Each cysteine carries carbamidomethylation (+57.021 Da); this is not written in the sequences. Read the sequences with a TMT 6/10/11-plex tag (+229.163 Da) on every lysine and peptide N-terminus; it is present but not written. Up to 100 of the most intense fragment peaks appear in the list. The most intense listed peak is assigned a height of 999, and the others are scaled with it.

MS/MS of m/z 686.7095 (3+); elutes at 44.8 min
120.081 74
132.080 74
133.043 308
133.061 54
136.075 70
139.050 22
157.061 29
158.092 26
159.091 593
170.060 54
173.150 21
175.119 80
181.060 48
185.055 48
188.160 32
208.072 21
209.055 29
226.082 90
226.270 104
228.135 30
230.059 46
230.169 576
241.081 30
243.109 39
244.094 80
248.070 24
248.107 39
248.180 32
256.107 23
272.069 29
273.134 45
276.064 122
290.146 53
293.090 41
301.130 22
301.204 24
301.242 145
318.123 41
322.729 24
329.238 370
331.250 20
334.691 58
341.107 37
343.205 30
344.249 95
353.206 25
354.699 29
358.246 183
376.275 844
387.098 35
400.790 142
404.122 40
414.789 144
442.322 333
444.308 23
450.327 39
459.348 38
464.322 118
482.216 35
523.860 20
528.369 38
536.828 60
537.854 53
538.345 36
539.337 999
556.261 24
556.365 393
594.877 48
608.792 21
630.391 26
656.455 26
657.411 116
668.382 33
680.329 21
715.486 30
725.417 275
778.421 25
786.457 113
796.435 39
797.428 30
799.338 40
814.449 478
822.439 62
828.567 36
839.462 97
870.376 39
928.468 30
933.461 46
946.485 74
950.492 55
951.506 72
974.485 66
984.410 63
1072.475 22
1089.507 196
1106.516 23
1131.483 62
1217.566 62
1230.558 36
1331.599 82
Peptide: KGAIVFNATSEFCR
How sure: 0.90
Runners-up: none close
Chemical formula: C86[13C]8H150N22[15N]2O25S
Monoisotopic mass: 2057.1134 Da
Precursor error: -3.3 ppm
Bond coverage: 9 of 13
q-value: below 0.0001
Organism: Homo sapiens
Neutral mass: 2057.107 Da
Residues whose order the peaks leave open: K1-G2, T9-E11, F12-C13
Peak identities:
m/z 120.081: immonium F
m/z 133.043: immonium C(cam)
m/z 158.092: y1-NH3
m/z 175.119: y1
m/z 230.169: intact tag
m/z 318.123: y2-NH3
m/z 322.729: b2²⁺
m/z 358.246: b3²⁺
m/z 414.789: b4²⁺
m/z 464.322: b5²⁺
m/z 482.216: y3
m/z 537.854: b6²⁺
m/z 594.877: b7²⁺
m/z 630.391: b8²⁺
m/z 715.486: b3
m/z 799.338: y6
m/z 828.567: b4
m/z 870.376: y7
m/z 984.410: y8
m/z 1131.483: y9
m/z 1230.558: y10

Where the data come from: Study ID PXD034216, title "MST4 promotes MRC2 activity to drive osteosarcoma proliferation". The sample derives from Homo sapiens. Conditions of this sample: strain: SaOS-2; material: osteosarcoma cells; tmt mix: MST4 overexpression and empty vector control, three replicates each. Proteins were cut into peptides with trypsin. Fragmentation by HCD; spectra measured on Orbitrap Fusion.